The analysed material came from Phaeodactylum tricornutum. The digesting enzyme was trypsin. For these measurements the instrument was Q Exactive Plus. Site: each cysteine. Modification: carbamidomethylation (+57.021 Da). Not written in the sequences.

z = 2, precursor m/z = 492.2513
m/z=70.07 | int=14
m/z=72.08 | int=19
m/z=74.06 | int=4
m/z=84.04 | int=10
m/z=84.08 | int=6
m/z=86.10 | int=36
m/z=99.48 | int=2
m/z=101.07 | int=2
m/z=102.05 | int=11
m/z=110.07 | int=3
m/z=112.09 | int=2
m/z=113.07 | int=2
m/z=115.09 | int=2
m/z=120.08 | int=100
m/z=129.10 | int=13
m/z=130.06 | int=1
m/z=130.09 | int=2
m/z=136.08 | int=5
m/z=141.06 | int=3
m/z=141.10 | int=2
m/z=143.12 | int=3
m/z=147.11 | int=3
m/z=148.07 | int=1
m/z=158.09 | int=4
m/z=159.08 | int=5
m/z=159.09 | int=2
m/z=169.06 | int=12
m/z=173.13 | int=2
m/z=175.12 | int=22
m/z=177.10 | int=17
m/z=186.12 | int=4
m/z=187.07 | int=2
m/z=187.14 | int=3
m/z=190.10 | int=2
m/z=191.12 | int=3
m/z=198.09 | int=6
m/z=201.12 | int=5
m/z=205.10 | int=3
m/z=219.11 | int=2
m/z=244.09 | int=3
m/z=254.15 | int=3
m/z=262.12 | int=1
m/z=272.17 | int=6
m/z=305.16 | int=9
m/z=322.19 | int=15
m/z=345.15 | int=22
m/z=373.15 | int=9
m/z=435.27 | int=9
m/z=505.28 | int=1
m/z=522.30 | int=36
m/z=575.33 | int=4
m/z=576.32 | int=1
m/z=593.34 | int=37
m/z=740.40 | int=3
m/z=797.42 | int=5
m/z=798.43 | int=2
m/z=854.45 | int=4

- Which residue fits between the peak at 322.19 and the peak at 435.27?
  Subtraction gives 113.08, which matches the residue mass of leucine or isoleucine (L/I) (113.08).

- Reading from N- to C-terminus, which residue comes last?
  Arginine, i.e. R.

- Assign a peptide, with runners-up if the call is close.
  EGGFASLFR
ID confidence: 0.99

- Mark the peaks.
  84.04 is imm(E-H2O); 86.10 is imm(L/I); 102.05 is a1; 112.09 is imm(R-NH3); 120.08 is imm(F); 158.09 is y1-NH3; 159.08 is a2; 169.06 is b2-H2O; 173.13 is int(SL-CO); 175.12 is y1; 177.10 is int(GF-CO); 187.07 is b2; 191.12 is int(FA-CO); 201.12 is int(SL); 205.10 is int(GF); 219.11 is int(FA); 244.09 is b3; 262.12 is int(GGF); 305.16 is y2-NH3; 322.19 is y2; 373.15 is b4-H2O; 435.27 is y3; 505.28 is y4-NH3; 522.30 is y4; 575.33 is y5-H2O; 576.32 is y5-NH3; 593.34 is y5; 740.40 is y6; 797.42 is y7; 854.45 is y8

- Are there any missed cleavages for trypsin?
  None.

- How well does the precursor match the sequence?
  Theory gives m/z 492.2509; the error is then +0.8 ppm.

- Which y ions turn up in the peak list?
  y1, y2, y3, y4, y5, y6, y7 and y8.

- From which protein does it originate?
  Uncharacterized protein (PTTT1_LOCUS48134, A0A8J9TD85), residues 120 to 128.